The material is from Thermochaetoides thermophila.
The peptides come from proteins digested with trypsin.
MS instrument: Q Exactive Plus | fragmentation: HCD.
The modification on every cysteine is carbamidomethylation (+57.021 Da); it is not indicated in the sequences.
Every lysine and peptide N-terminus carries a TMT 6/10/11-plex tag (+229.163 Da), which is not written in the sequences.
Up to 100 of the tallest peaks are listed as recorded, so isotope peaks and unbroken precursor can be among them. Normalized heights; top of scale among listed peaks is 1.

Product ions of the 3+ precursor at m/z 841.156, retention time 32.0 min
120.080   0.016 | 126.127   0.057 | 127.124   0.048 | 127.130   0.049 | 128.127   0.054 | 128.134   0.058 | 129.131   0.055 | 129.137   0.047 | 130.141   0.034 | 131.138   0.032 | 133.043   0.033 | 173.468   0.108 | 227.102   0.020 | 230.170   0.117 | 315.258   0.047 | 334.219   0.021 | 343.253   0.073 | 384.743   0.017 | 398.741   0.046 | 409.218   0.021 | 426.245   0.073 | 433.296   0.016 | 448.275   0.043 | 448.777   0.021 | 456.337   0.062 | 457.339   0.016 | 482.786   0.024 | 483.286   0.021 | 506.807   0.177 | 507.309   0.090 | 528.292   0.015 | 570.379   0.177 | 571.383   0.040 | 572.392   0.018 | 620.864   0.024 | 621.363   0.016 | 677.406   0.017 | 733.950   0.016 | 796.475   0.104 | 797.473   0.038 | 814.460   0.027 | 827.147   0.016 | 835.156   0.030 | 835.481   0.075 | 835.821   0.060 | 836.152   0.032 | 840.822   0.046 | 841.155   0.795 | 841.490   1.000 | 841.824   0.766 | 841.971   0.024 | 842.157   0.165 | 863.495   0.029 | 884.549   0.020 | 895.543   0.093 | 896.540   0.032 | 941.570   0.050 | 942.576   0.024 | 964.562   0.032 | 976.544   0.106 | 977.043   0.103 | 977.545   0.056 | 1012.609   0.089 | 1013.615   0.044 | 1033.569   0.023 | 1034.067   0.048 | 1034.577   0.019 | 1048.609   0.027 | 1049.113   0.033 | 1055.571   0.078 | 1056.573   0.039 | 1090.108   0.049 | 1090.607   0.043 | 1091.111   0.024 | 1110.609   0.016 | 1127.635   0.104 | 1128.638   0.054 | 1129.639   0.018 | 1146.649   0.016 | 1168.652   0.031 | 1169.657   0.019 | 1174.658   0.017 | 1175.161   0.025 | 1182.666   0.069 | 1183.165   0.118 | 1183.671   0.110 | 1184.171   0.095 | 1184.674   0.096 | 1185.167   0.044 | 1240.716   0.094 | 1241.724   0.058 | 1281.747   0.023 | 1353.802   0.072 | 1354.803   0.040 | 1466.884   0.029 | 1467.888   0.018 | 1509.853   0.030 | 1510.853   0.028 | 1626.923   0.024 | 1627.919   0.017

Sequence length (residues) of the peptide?
Residue count: 19.

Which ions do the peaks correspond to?
126.127: reporter
127.124: reporter
127.130: reporter
128.127: reporter
128.134: reporter
129.131: reporter
129.137: reporter
130.141: reporter
131.138: reporter
133.043: immonium C(cam)
227.102: PE internal
230.170: cleaved tag
315.258: a1+
343.253: b1+
409.218: y4-NH3+
426.245: y4+
456.337: b2+
457.339: b2+ M+1
506.807: y8++
507.309: y8++ M+1
570.379: b3+
571.383: b3+ M+1
572.392: b3+ M+2
620.864: y10++
621.363: y10++ M+1
677.406: y11++
733.950: y12++
796.475: b5+
797.473: b5+ M+1
835.156: prec-H2O+++
835.481: prec-NH3+++
835.821: prec-NH3+++ M+1
836.152: prec-NH3+++ M+2
841.155: prec+++
841.490: prec+++ M+1
841.824: prec+++ M+2
842.157: prec+++ M+3
863.495: y14++
884.549: y6+
895.543: b6+
896.540: b6+ M+1
941.570: y7+
942.576: y7+ M+1
976.544: y16++
977.043: y16++ M+1
977.545: y16++ M+2
1012.609: y8+
1013.615: y8+ M+1
1033.569: y17++
1034.067: y17++ M+1
1034.577: y17++ M+2
1048.609: b15++
1049.113: b15++ M+1
1055.571: b7+
1056.573: b7+ M+1
1090.108: y18++
1090.607: y18++ M+1
1091.111: y18++ M+2
1110.609: y9-NH3+
1127.635: y9+
1128.638: y9+ M+1
1129.639: y9+ M+2
1168.652: b8+
1169.657: b8+ M+1
1240.716: y10+
1241.724: y10+ M+1
1281.747: b9+
1353.802: y11+
1354.803: y11+ M+1
1466.884: y12+
1467.888: y12+ M+1
1509.853: b11+
1510.853: b11+ M+1
1626.923: y13+
1627.919: y13+ M+1

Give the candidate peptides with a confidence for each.
ILNPEVCILLDAGTKPGPR (prob. 99%)

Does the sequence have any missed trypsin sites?
It has none.

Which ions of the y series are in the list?
y4, y6, y7, y8, y9, y10, y11, y12, y13, y14, y16, y17 and y18.

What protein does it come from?
Chitin synthase (CTHT_0051660, G0SDG1, Chaetomium thermophilum), residues 351 to 369.